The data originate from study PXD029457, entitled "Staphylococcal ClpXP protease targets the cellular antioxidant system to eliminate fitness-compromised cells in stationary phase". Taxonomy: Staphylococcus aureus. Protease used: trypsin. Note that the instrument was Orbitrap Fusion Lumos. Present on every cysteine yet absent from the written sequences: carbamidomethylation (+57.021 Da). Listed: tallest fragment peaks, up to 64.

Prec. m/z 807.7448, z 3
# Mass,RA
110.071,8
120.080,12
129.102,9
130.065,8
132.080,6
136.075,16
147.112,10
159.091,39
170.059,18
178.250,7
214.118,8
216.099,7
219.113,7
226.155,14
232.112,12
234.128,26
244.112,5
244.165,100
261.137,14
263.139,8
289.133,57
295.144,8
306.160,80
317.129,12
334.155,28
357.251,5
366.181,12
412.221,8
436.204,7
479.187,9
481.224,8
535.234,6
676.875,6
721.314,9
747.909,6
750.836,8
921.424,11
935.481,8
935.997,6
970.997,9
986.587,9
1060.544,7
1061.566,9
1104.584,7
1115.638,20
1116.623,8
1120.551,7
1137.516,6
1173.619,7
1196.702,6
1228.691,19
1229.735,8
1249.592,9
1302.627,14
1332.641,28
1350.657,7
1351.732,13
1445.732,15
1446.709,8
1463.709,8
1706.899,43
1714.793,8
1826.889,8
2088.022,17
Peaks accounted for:
- y1 +K, 147.11
- y2 +P, 244.17
- y3 +I, 357.25
- y9, 986.59
- y10 +E, 1115.64
- y11 +I, 1228.69
- y13++ +EH, 747.91
- y15 +PD, 1706.90
- y16++ +Y, 935.48
- y17++ +A, 971.00
- b2 +WF, 334.16
- b3 +F, 481.22
- y1-H2O, 129.10
- y2-H2O, 226.16
- a2, 306.16
- internal VN, 214.12
- internal NT, 216.10
- internal FA, 219.11
- internal FF, 295.14
- internal FFA, 366.18
- internal PDEH, 479.19
- internal PDEHIE, 721.31
- immonium H, 110.07
- immonium F, 120.08
- immonium Y, 136.08
- immonium W, 159.09
Top candidate: WFFAYPDEHIETVNTLTIPK
Certainty: very strong, 99%
Modified residues: none | Molecular formula: C116H165N25O32 | Calculated monoisotopic mass: 2420.2052 Da | Error: +3.0 ppm | Intensity explained: 54% | Cleavages seen: 11 of 19 | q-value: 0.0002 | Protein match: Probable quinol oxidase subunit 2 (qoxA, Q99V36) | Position in protein: 130-149 | Observed mass: 2420.213 Da